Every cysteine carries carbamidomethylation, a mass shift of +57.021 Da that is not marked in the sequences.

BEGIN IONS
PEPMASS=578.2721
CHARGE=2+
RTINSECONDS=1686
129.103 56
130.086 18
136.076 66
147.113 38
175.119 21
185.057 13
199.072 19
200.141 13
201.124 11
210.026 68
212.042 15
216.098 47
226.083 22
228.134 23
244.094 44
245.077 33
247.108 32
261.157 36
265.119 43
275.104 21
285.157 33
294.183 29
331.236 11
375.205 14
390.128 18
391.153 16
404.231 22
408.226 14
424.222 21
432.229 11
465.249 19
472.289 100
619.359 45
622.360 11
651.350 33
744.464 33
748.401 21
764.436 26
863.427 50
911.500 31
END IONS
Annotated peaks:
ion	m/z
imm. Y	136.076
y_1	175.119
y_4-NH3++	228.134
a_2	265.119
b_2-H2O	275.104
b_3-H2O	390.128
y_4	472.289
y_5	619.359
y_6	748.401
y_7	863.427
ID: EYDEFPSLR - very high, 99%
Modified residues: none; Molecular formula: C52H74N12O18; Precursor mass error: +4.5 ppm; Share of listed intensity explained: 34%; Precursor neutral mass: 1154.530 Da; Order not fixed by the main ion series: E1-Y2, P6-L8

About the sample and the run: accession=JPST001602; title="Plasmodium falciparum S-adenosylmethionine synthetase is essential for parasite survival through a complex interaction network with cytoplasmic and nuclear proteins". Sample conditions: organism: Plasmodium falciparum; strain: NF54; extract: streptavidin pull-down of biotinylated proteins; method: nanoLC-MS/MS Orbitrap Exploris 480 DDA positive mode. Proteolysis: trypsin. Fragmentation used: HCD.